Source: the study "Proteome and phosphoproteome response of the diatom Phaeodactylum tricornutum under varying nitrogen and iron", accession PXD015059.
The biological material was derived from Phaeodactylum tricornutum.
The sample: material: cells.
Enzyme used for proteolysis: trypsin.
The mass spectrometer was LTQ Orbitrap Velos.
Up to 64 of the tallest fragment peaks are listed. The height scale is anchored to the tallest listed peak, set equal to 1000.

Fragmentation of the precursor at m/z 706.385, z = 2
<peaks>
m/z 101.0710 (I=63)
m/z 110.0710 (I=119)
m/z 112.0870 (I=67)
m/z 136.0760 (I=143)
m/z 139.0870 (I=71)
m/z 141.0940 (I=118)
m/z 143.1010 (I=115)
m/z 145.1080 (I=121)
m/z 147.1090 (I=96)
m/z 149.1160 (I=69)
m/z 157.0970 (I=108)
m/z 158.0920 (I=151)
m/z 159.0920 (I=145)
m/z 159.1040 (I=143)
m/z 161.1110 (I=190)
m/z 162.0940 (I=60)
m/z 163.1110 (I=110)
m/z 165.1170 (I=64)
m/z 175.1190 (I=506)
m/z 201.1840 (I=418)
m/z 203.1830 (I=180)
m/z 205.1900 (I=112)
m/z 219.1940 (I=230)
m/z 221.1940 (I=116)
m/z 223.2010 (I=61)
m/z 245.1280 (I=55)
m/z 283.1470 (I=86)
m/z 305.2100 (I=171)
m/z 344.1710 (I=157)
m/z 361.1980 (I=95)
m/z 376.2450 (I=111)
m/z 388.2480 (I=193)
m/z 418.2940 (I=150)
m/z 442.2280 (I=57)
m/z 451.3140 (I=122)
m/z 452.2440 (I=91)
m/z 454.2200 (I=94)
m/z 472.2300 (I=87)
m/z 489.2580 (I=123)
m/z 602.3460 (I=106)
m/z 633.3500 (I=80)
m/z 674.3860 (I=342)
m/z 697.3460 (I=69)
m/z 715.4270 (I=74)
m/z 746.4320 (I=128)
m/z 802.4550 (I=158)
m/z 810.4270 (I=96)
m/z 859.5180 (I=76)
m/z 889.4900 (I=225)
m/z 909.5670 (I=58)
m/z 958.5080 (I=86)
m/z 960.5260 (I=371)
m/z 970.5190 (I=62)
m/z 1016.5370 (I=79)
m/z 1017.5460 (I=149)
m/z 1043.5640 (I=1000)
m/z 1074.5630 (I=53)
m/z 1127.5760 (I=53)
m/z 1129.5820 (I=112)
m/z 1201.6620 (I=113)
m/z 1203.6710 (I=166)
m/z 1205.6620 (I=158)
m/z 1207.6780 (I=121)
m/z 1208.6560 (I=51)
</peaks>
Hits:
1. (itraq8)-M(ox)ASSLIQWR: 99%
Modified residues: an iTRAQ 8-plex tag on the N-terminus and oxidation on M1; Calculated monoisotopic mass: 1410.7596 Da; Share of listed intensity explained: 37%; Backbone bonds with an ion: 8 of 8; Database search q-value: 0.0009; From protein: Aminopeptidase N (PTTT1_LOCUS22163, A0A8J9S8T6); Observed mass: 1410.755 Da; Residues whose order the peaks leave open: none
Interpreted peaks: 101.0710 -> imm. Q | 112.0870 -> imm. R-NH3 | 158.0920 -> y1-NH3 | 159.0920 -> imm. W | 175.1190 -> y1 | 305.2100 -> intact tag | 344.1710 -> y2-NH3 | 361.1980 -> y2 | 452.2440 -> b1 | 472.2300 -> y3-NH3 | 489.2580 -> y3 | 602.3460 -> y4 | 633.3500 -> b4-CH4SO | 674.3860 -> precursor-CH4SO++ | 697.3460 -> b4 | 715.4270 -> y5 | 746.4320 -> b5-CH4SO | 802.4550 -> y6 | 810.4270 -> b5 | 859.5180 -> b6-CH4SO | 889.4900 -> y7 | 960.5260 -> y8